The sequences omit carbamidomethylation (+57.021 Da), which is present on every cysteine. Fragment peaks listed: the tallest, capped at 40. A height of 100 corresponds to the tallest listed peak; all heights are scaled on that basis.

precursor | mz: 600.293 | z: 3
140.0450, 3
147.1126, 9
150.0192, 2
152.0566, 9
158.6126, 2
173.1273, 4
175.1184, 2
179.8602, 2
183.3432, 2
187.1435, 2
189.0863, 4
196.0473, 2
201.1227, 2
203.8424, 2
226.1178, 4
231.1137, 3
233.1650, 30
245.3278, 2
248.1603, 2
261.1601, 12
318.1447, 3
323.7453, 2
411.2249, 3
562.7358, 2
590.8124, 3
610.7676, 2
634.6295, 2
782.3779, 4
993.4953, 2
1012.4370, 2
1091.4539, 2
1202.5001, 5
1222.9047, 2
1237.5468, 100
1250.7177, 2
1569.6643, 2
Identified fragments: 1237.5468 [y10] | 233.1650 [a2] | 261.1601 [b2] | 147.1126 [y1] | 189.0863 [int(TS)] | 782.3779 [y6] | 226.1178 [int(PQ)] | 173.1273 [int(SI-CO)] | 411.2249 [y3] | 1012.4370 [y8] | 201.1227 [int(SI)] | 610.7676 [y10-NH3^2+] | 248.1603 [y2]
Peptide matches:
1. LFTSIPQDDFHSYTK | very strong, 99%
PTMs: none; Formula: C83H119N19O26; Theoretical neutral mass: 1797.8574 Da; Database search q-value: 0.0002; From protein: Exportin-7 (xpo-7, Q18476); Location: 877-891; Observed mass: 1797.857 Da

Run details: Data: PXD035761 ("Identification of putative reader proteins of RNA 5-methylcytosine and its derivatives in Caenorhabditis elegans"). The sample is from Caenorhabditis elegans. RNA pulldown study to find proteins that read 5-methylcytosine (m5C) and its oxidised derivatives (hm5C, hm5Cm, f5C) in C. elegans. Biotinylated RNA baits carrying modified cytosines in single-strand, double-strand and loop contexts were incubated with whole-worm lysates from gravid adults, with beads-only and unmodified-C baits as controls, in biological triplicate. Recorded for this sample: material: whole worm lysate, RNA bait pulldown; time: gravid adult; medium: NGM plates with E. coli HB101. Cleavage enzyme: trypsin. For these measurements the instrument was Q Exactive. Multiply charged fragments may be listed at their singly charged m/z, since the data were charge-deconvoluted.